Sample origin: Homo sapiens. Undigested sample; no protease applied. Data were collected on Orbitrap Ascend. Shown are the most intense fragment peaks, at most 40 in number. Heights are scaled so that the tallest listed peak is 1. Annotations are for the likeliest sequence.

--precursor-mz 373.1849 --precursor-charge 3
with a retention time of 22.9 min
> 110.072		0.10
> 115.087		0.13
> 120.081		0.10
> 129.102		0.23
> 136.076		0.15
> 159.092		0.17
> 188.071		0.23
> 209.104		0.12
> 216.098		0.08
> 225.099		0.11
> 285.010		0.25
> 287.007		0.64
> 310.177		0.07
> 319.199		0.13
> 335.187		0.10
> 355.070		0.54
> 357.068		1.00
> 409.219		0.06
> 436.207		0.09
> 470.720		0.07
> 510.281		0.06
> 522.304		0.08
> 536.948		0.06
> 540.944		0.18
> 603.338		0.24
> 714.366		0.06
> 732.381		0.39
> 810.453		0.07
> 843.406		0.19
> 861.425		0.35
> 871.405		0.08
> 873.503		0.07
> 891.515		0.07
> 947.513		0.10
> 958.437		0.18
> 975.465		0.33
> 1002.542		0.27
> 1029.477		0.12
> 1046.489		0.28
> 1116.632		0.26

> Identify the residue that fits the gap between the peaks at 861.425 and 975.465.
The step is 114.040; asparagine (N) has residue mass 114.043 and matches it.

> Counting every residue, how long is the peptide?
Residues: 9.

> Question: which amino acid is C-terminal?
Tryptophan [W].

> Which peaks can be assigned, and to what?
603.34 = y_4, 732.38 = y_5 +E, 861.43 = y_6 +E, 975.47 = y_7 +N, 714.37 = y_5-H2O, 843.41 = y_6-H2O, 958.44 = y_7-NH3, 1029.48 = y_8-NH3, 115.09 = a_2, 159.09 = immonium W

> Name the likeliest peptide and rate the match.
AANEENRKW [99%]